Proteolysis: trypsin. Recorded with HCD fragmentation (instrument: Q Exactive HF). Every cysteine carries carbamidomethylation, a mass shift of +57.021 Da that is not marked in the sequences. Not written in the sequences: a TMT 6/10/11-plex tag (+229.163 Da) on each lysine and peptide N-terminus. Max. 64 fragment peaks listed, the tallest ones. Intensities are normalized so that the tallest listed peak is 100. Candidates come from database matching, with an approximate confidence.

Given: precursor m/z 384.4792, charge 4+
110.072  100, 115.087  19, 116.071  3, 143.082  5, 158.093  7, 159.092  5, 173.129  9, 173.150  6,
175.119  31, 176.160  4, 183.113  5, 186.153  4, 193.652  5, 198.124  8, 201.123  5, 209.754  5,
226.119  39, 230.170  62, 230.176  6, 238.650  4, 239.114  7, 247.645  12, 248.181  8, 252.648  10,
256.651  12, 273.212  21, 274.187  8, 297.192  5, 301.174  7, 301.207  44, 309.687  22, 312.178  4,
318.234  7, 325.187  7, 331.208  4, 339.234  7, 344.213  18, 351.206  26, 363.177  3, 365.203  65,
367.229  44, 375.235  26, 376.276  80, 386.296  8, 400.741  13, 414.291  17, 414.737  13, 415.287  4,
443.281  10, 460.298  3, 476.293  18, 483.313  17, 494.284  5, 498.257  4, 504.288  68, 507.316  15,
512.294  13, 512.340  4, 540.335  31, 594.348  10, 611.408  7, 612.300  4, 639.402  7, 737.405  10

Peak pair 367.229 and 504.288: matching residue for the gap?
Between the peaks lies a gap of 137.059, matching histidine (H), for which the residue mass is 137.059.

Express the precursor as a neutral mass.
Neutral mass = 4 × (m/z − 1.00728) = 1533.888 Da.

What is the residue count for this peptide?
Residues: 9.

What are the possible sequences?
HHPQVLSMK - 99%

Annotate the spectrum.
376.276 (y1), 507.316 (y2), 594.348 (y3), 367.229 (b1), 504.288 (b2), 252.648 (b2^2), 301.174 (b3^2), 365.203 (b4^2), 414.737 (b5^2), 339.234 (a1), 476.293 (a2), 173.129 (int LS-28), 183.113 (int LS-18), 198.124 (int PQ-28), 201.123 (int LS), 226.119 (int PQ), 325.187 (int PQV), 363.177 (int HPQ), 110.072 (immonium H), 230.170 (cleaved tag)

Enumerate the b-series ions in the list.
b1, b2, b3, b4 and b5.

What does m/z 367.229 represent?
You are looking at b1 at m/z 367.229, which corresponds to the first residue (H), charge 1+.

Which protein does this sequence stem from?
Bifunctional purine biosynthesis protein ATIC (ATIC, P31939), residues 469 to 477.